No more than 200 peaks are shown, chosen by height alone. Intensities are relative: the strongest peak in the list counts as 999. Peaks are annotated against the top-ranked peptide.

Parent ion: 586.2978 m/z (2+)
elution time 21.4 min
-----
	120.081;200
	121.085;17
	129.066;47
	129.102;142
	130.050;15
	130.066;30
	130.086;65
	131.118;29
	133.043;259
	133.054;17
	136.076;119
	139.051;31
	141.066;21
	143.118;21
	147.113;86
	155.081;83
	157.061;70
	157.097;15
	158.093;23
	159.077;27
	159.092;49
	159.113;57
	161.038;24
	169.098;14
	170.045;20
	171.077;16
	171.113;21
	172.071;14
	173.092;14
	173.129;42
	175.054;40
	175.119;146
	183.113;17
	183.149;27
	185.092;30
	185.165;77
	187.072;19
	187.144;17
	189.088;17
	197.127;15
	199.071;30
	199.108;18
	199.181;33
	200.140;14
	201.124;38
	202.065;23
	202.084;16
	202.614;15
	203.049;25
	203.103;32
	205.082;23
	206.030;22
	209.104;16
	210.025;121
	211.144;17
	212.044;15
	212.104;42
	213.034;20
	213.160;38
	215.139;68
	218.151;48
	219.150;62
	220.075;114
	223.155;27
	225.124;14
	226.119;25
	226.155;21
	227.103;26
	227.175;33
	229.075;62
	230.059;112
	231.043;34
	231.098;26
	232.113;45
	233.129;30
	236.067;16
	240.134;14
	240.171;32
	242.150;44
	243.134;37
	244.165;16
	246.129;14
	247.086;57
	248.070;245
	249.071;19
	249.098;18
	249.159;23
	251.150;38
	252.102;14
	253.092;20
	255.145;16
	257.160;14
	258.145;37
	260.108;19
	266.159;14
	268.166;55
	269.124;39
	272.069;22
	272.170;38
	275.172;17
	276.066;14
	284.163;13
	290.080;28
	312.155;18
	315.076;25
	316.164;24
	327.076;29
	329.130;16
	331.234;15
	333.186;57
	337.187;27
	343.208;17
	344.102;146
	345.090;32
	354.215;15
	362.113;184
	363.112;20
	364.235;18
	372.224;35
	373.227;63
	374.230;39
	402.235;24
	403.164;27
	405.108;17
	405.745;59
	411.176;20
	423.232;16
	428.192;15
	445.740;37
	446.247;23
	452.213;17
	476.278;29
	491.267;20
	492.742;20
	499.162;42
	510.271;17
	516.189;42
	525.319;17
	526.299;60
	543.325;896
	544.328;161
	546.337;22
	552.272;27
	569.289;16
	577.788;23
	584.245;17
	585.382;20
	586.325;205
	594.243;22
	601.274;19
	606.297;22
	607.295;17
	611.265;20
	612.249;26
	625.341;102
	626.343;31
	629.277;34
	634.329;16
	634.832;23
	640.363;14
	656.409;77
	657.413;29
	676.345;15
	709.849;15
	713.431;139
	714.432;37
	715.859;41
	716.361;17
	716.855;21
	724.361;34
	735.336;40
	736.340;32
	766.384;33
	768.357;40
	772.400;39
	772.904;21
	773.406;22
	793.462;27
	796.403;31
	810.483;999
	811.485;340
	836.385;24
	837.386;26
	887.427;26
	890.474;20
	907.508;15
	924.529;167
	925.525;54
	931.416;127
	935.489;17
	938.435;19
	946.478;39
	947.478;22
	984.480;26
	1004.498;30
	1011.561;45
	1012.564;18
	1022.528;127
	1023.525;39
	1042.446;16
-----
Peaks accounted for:
| m/z | ion |
|---|---|
| 133.043 | a1 |
| 141.066 | int(GT-H2O) |
| 143.118 | int(GI-CO) |
| 155.081 | int(PG) |
| 158.093 | y1-NH3 |
| 159.077 | int(GT) |
| 171.113 | int(GI) |
| 175.119 | y1 |
| 183.149 | int(IP-CO) |
| 202.084 | int(SN) |
| 211.144 | int(IP) |
| 212.104 | int(NP) |
| 220.075 | a2 |
| 230.059 | b2-H2O |
| 248.070 | b2 |
| 249.071 | b2 13C |
| 268.166 | int(PGI) |
| 269.124 | int(NPG) |
| 272.170 | y5++ |
| 316.164 | y3-NH3 |
| 333.186 | y3 |
| 344.102 | b3-H2O |
| 345.090 | b3-NH3 |
| 362.113 | b3 |
| 405.745 | y8++ |
| 499.162 | b5-NH3 |
| 516.189 | b5 |
| 525.319 | y5-H2O |
| 526.299 | y5-NH3 |
| 543.325 | y5 |
| 544.328 | y5 13C |
| 577.788 | precursor-NH3++ |
| 601.274 | a6 |
| 611.265 | b6-H2O |
| 612.249 | b6-NH3 |
| 629.277 | b6 |
| 656.409 | y6 |
| 657.413 | y6 13C |
| 713.431 | y7 |
| 714.432 | y7 13C |
| 793.462 | y8-NH3 |
| 810.483 | y8 |
| 811.485 | y8 13C |
| 907.508 | y9-NH3 |
| 924.529 | y9 |
| 925.525 | y9 13C |
| 1011.561 | y10 |
| 1012.564 | y10 13C |
Peptide: C[Carbamidomethyl]SNPGIPIGTR, probability 0.99
PTMs: carbamidomethylation on C1; Bond coverage: 8 of 10; Protein: Complement factor B (CFB, P00751); Protein's organism: Homo sapiens; Neutral mass: 1170.581 Da; Peptide ends: one end was not made by the enzyme

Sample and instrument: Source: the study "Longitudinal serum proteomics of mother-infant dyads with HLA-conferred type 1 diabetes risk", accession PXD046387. The sample was obtained from Homo sapiens. Sample details: material: serum; clinical group: HLA-conferred type 1 diabetes risk; time: time of delivery. Enzymatic digestion was performed using trypsin. Mass spectrometer Q Exactive HF, fragmentation HCD.